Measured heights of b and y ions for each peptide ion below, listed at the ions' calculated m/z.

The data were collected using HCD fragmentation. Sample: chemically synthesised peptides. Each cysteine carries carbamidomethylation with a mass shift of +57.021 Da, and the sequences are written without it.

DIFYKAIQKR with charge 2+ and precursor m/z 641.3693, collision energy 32
175.119  4130 (y1)
229.118  5000 (b2)
303.214  870 (y2)
372.248  2174 (y6²⁺)
376.187  3913 (b3)
431.272  1522 (y3)
453.780  3261 (y7²⁺)
527.314  7392 (y8²⁺)
539.250  652 (b4)
544.357  2391 (y4)
583.856  2610 (y9²⁺)
615.394  9999 (y5)
738.382  870 (b6)
743.489  9130 (y6)
906.552  8041 (y7)
1053.620  5219 (y8)

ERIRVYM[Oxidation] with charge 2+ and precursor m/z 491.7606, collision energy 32
166.053  7143 (y1)
278.172  3571 (b4²⁺)
286.151  2142 (b2)
327.706  2142 (b5²⁺)
329.117  3571 (y2)
409.238  9286 (b6²⁺)
427.239  9999 (y6²⁺)
584.286  1428 (y4)
697.370  3571 (y5)
817.468  714 (b6)

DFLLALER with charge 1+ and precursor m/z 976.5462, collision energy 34
175.119  8300 (y1)
263.103  4699 (b2)
304.162  900 (y2)
376.187  8998 (b3)
417.246  700 (y3)
488.283  1100 (y4)
489.271  4099 (b4)
560.308  4499 (b5)
601.367  600 (y5)
673.392  800 (b6)
714.451  400 (y6)
802.435  200 (b7)
861.519  9999 (y7)

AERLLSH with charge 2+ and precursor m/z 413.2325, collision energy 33
156.077  9999 (y1)
201.087  400 (b2)
243.109  2099 (y2)
313.193  200 (y5²⁺)
356.193  300 (y3)
357.188  1800 (b3)
469.277  500 (y4)
470.272  1100 (b4)
583.356  1800 (b5)
625.378  300 (y5)
670.388  2600 (b6)
754.421  200 (y6)

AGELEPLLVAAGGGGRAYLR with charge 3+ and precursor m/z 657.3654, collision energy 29
129.066  300 (b2)
258.108  1100 (b3)
371.193  400 (b4)
500.235  500 (b5)
524.786  500 (y11²⁺)
574.320  600 (y12²⁺)
630.862  600 (y13²⁺)
687.404  300 (y14²⁺)
735.931  9999 (y15²⁺)
800.452  2400 (y16²⁺)
856.994  1200 (y17²⁺)
921.515  100 (y18²⁺)
950.026  100 (y19²⁺)